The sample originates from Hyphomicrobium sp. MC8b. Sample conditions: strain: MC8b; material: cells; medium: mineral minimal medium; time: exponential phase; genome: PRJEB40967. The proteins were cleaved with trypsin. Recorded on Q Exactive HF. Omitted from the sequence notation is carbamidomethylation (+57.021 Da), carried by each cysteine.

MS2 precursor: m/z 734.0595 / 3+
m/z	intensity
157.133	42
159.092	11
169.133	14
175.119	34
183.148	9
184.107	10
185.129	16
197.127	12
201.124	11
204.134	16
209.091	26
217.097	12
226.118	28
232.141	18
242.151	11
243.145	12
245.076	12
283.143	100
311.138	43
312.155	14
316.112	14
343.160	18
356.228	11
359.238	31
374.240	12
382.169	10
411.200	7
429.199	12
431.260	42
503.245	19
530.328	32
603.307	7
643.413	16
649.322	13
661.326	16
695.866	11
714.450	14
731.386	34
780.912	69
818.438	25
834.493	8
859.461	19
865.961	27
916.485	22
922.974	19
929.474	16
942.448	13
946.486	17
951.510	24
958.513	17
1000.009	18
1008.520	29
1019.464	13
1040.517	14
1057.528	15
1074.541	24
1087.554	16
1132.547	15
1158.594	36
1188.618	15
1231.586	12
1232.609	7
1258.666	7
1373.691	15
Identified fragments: 157.133 a(2); 175.119 y(1); 185.129 b(2); 232.141 y(2); 242.151 internal-VAA; 695.866 y(13)^2; 731.386 y(14)^2; 780.912 y(15)^2; 865.961 y(17)^2; 922.974 y(18)^2; 951.510 y(19)^2; 1000.009 y(20)-NH3^2; 1008.520 y(20)^2; 1019.464 y(9)-NH3; 1132.547 y(10)-NH3; 1373.691 y(13)-NH3
ID: AINGNGIVAAAVLSGNRNFEGR
Conf.: probable, 90%
Modifications: none
Elemental formula: C93H154N32O30
Monoisotopic mass: 2199.1509 Da
Precursor mass error: +2.6 ppm
Share of listed intensity explained: 31%
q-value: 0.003
From protein: Aconitate hydratase (SAMN04488557_3272, A0A1I7NSK1)
Residues the ladder does not order: A1-I2, G6-I7, A10-E20